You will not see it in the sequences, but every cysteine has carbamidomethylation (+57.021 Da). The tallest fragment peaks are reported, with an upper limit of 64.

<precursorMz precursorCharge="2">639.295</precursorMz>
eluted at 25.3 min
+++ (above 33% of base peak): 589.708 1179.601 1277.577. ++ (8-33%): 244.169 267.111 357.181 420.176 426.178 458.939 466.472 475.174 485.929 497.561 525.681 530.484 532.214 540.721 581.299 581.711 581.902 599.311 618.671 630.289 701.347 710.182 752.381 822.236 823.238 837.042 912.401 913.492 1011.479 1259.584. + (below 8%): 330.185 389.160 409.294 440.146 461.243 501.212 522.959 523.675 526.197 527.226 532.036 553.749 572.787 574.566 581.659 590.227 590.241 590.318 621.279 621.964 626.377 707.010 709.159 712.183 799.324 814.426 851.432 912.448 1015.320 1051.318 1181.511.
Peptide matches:
1) EHVLELENS[Phospho]K | 90%
PTMs: phosphorylation on S9
Molecular formula: C51H85N14O22P
Calculated mass: 1276.5700 Da
Explained intensity: 29%
Backbone bonds with an ion: 3 of 9
Residues whose order the peaks leave open: E1-H2, E5-K10
Interpreted peaks:
267.11: b2
461.24: b4-H2O
630.29: precursor-H2O^2
701.35: y6-H3PO4
799.32: y6
814.43: y7-H3PO4
912.40: y7
913.49: y8-H3PO4
1011.48: y8
1277.58: precursor

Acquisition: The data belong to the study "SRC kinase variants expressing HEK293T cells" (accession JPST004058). Origin (species): Homo sapiens. Sample details: strain: HEK293T; material: cell lysate; extract: TiO2 phosphopeptide enrichment; genotype: GFP only (control). The peptides come from proteins digested with trypsin.